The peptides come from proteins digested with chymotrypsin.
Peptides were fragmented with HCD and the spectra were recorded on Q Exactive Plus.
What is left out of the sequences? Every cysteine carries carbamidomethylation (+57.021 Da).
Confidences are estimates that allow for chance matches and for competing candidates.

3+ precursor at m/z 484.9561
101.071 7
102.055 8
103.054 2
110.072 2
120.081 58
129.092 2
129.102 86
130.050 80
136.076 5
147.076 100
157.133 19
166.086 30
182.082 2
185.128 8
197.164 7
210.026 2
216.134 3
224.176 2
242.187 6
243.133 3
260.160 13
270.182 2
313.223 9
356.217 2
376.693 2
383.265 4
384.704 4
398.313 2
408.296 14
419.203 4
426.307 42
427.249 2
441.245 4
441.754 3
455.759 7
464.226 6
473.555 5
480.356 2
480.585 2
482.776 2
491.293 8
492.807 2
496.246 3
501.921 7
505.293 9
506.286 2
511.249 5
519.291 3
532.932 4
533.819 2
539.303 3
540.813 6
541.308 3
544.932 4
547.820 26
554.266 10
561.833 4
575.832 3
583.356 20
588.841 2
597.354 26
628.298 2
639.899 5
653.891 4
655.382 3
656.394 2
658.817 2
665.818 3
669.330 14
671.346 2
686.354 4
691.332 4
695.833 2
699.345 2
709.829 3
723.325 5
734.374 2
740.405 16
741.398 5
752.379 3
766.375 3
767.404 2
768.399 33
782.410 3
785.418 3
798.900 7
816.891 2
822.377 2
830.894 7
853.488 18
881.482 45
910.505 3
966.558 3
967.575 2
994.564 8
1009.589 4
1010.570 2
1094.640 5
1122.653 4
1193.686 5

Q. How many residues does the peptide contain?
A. 13 residues long.

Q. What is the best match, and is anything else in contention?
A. ALKLPETRGQVLQ
Conf.: high, 99%

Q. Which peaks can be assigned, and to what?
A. 147.08 (y1+), 130.05 (y1-NH3+), 426.31 (b4+), 547.82 (b10++), 597.35 (b11++), 157.13 (a2+), 408.30 (b4-H2O+), 669.33 (int. PETRGQ), 260.16 (y2+), 313.22 (b3+), 185.13 (b2+), 102.06 (immonium E), 101.07 (immonium Q), 1094.64 (b10+), 1193.69 (b11+), 653.89 (b12++), 243.13 (y2-NH3+), 539.30 (b10-NH3++), 398.31 (a4+), 588.84 (b11-NH3++)

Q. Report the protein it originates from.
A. Synaptic vesicle glycoprotein 2A (SV2A, Q7L0J3), residues 730 to 742.

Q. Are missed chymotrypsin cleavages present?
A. The missed-cleavage count is 2, with no cut after L2 and L12.